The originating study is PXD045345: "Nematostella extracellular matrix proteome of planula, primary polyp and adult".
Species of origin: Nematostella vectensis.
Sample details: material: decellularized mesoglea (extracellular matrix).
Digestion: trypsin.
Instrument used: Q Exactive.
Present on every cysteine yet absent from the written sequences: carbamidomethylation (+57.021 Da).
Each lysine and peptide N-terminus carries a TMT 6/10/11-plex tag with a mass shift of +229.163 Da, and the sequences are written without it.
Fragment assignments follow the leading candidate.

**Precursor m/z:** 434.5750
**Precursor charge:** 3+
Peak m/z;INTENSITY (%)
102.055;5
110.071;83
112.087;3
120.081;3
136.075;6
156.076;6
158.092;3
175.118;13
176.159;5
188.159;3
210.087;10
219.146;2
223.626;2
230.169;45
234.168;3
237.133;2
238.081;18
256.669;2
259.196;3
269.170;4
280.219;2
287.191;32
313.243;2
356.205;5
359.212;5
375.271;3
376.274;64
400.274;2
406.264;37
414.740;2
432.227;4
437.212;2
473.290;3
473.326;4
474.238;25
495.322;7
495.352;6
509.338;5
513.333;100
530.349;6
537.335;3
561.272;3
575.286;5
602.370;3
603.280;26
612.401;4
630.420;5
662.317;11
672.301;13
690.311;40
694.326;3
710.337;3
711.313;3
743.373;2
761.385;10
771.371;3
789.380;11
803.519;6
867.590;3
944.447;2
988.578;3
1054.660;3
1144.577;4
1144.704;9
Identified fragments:
ion	m/z
Imm-E	102.06
Imm-H	110.07
whole tag	230.17
int VH	237.13
b1	359.21
y1	376.27
y5++	414.74
b2	474.24
y2-H2O	495.32
y2	513.33
a3	575.29
b3	603.28
y3	612.40
a4	662.32
b4-H2O	672.30
b4	690.31
a5	761.39
b5-H2O	771.37
b5	789.38
Putative peptide: EDESVHK, probability 99%
Mods: only the fixed ones
Elemental formula: C50[13C]8H94N12[15N]2O19
Monoisotopic mass: 1300.7029 Da
Precursor mass error: +0.2 ppm
Intensity explained: 64%
Bonds covered: 6 of 6
Protein: Uncharacterized protein (NEMVEDRAFT_v1g167354, A7S7E1)
Neutral mass: 1300.703 Da